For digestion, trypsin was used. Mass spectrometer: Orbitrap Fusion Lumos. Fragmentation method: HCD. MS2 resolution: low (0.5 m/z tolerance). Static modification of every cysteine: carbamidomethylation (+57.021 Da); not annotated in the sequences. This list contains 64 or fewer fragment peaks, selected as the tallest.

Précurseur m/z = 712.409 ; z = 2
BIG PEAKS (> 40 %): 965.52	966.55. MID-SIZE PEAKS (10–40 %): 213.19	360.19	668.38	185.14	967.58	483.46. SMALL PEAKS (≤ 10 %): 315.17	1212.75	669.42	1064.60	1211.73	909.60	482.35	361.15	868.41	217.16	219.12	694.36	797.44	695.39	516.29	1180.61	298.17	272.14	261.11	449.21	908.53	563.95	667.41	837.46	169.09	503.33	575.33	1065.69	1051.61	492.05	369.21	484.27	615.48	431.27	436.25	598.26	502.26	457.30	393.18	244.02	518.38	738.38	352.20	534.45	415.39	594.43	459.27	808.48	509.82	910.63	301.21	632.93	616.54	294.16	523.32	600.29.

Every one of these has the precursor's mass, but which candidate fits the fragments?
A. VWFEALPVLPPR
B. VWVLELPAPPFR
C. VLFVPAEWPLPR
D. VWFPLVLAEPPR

VLFVPAEWPLPR, option C.

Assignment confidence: 0.98
Annotated peaks: a2 185.14; b2 213.19; y2 272.14; b3 360.19; b3 isotope 361.15; a4 431.27; b4 459.27; y4 482.35; y8^2+ 483.46; y5 668.38; b7-18 738.38; y6 797.44; y7 868.41; y8 965.52; y8 isotope 966.55; y9 1064.60; y9 isotope 1065.69; y10 1211.73